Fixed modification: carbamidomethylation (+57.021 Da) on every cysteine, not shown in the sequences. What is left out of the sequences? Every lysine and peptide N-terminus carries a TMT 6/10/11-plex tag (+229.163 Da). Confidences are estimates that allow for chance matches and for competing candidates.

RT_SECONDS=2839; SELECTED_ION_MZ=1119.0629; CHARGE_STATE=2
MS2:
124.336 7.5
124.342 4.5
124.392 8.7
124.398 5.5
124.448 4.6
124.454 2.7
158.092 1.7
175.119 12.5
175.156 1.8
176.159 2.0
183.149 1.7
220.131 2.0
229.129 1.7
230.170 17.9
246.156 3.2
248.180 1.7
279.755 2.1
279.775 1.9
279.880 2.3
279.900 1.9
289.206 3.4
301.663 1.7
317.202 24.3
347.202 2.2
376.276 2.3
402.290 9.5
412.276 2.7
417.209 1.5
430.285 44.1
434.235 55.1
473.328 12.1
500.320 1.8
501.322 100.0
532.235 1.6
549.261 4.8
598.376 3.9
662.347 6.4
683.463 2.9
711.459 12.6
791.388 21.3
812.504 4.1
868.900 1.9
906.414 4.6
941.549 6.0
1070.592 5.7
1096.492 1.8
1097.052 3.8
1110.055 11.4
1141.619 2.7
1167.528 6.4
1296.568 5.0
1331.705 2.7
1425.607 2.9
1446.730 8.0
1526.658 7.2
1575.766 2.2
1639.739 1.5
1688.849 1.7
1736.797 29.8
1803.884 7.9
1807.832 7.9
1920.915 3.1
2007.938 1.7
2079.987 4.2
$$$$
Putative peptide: SLAPITEEAW[Trp->Kynurenin]DEIDSTAR (prob. 90%)
Precursor mass error: +2.2 ppm; Protein match: Bacteriocin (DQK91_03030, A0A6P1ZMJ8); Residues: 7-24; Taxon: Oceanidesulfovibrio marinus; Precursor neutral mass: 2236.111 Da; Order not fixed by the main ion series: none
Ions assigned:
- y1, 175.119
- y2, 246.156
- y3, 347.202
- y4, 434.235
- y5, 549.261
- y6, 662.347
- y7, 791.388
- y8, 906.414
- y9, 1096.492
- y10, 1167.528
- y11, 1296.568
- y12, 1425.607
- y13, 1526.658
- y14, 1639.739
- y15, 1736.797
- y15^2, 868.900
- y16, 1807.832
- y17, 1920.915
- b1, 317.202
- b2, 430.285
- b3, 501.322
- b4, 598.376
- b5, 711.459
- b6, 812.504
- b7, 941.549
- b8, 1070.592
- b9, 1141.619
- b10, 1331.705
- b11, 1446.730
- b12, 1575.766
- b13, 1688.849
- b14, 1803.884
- y1-NH3, 158.092
- y2-NH3, 229.129
- y4-NH3, 417.209
- y5-NH3, 532.235
- b2-H2O, 412.276
- a1, 289.206
- a2, 402.290
- a3, 473.328
- a5, 683.463
- precursor-H2O^2, 1110.055
- intact tag, 230.170

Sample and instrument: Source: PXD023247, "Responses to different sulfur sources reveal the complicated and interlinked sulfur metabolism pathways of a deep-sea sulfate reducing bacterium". Organism of origin: Oceanidesulfovibrio marinus. Sample conditions: run type: fraction series; strain: CS1; material: cells. Peptides were produced with trypsin as the protease. Run on Q Exactive Plus, fragmented with HCD.